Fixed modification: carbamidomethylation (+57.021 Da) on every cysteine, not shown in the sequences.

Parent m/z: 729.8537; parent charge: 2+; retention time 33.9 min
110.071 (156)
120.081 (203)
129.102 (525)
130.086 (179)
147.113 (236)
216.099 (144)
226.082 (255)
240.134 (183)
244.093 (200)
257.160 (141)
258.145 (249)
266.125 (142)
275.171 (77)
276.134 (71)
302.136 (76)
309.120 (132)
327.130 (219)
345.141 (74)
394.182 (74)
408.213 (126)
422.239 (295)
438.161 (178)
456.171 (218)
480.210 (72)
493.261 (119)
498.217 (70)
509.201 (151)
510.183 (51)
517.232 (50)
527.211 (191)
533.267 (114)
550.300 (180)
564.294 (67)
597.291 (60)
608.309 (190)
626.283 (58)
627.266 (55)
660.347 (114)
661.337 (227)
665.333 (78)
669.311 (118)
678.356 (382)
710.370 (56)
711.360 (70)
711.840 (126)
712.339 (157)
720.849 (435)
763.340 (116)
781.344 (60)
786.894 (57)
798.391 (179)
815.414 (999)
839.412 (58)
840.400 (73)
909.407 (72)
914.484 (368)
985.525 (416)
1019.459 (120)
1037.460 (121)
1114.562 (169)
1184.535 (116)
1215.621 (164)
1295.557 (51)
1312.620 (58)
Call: ENTEAVHQQFQK - high
Chemical formula: C62H95N19O22; Calculated mass: 1457.6899 Da; Precursor mass error: +2.0 ppm; Cleavages seen: 11 of 11; Protein's organism: Homo sapiens
Ions assigned:
mz,ion
815.41,y(6)
129.10,y(1)-18
720.85,prec-18(2+)
985.53,y(8)
678.36,y(5)
914.48,y(7)
422.24,y(3)
226.08,b(2)-18
258.15,y(2)-17
147.11,y(1)
327.13,b(3)-18
456.17,b(4)-18
120.08,immonium F
244.09,b(2)
527.21,b(5)-18
608.31,y(10)(2+)
550.30,y(4)
130.09,y(1)-17
798.39,y(6)-17
1114.56,y(9)
1215.62,y(10)
110.07,immonium H
216.10,a(2)
266.13,HQ internal
257.16,y(2)-18
408.21,y(6)(2+)
1037.46,b(9)
1019.46,b(9)-18
493.26,y(8)(2+)
763.34,b(7)-18
1184.54,b(10)
533.27,y(4)-17
665.33,y(11)(2+)
275.17,y(2)
302.14,TEA internal
345.14,b(3)
394.18,HQQ internal
909.41,b(8)
276.13,QF internal
781.34,b(7)
1312.62,y(11)-17
626.28,b(6)-18
627.27,b(6)-17
1295.56,b(11)-17

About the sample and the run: The origin of the sample is Homo sapiens. Note that fragmentation was by HCD.